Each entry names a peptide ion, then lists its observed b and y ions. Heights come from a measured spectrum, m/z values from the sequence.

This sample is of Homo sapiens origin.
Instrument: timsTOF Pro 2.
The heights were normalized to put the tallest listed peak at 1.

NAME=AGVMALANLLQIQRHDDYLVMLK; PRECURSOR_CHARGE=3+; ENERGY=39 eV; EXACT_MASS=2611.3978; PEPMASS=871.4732
# ProductMz	rel. int.	annotation
228.134	0.27	b(3)
359.175	0.35	b(4)
391.237	0.14	y(3)
430.212	0.46	b(5)
441.244	0.13	y(7)^2
543.296	0.51	b(6)
567.287	0.26	y(9)^2
603.390	0.03	y(5)
614.333	0.34	b(7)
645.337	0.15	y(10)^2
709.366	0.38	y(11)^2
728.376	0.23	b(8)
740.427	0.28	b(14)^2
765.909	0.24	y(12)^2
766.453	0.14	y(6)
829.938	0.36	y(13)^2
841.460	0.23	b(9)
866.470	0.75	b(16)^2
881.480	0.23	y(7)
886.480	0.43	y(14)^2
943.022	0.57	y(15)^2
954.544	0.09	b(10)
996.507	0.13	y(8)
1000.043	0.49	y(16)^2
1005.515	0.15	b(18)^2
1035.562	1.00	y(17)^2
1062.057	0.32	b(19)^2
1082.603	0.19	b(11)
1092.104	0.44	y(18)^2
1111.591	0.13	b(20)^2
1127.622	0.71	y(19)^2
1133.566	0.12	y(9)
1177.111	0.19	b(21)^2
1193.143	0.28	y(20)^2
1195.687	0.23	b(12)
1233.653	0.20	b(22)^2
1289.667	0.12	y(10)
1323.745	0.09	b(13)
1417.726	0.10	y(11)

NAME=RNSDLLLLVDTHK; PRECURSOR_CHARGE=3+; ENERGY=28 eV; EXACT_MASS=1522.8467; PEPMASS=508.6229
# ProductMz	rel. int.	annotation
271.151	0.56	b(2)
300.161	0.37	y(5)^2
350.193	0.34	b(6)^2
385.219	0.21	y(3)
406.735	0.61	b(7)^2
463.277	0.10	b(8)^2
473.210	0.50	b(4)
500.246	0.27	y(4)
586.294	0.32	b(5)
599.315	0.94	y(5)
620.848	0.38	b(11)^2
684.380	0.41	y(12)^2
689.378	0.39	b(12)^2
699.378	1.00	b(6)
712.399	0.81	y(6)
812.462	0.60	b(7)
825.483	0.50	y(7)
925.547	0.24	b(8)
938.567	0.45	y(8)

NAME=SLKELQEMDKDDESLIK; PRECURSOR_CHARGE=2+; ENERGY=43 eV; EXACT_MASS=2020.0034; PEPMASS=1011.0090
# ProductMz	rel. int.	annotation
458.261	0.88	b(4)
571.345	0.39	b(5)
589.356	1.00	y(5)
704.383	0.87	y(6)
947.504	0.38	y(8)
1062.531	0.41	y(9)
1074.514	0.67	b(9)
1432.662	0.94	b(12)
1561.705	0.35	b(13)
1563.757	0.08	y(13)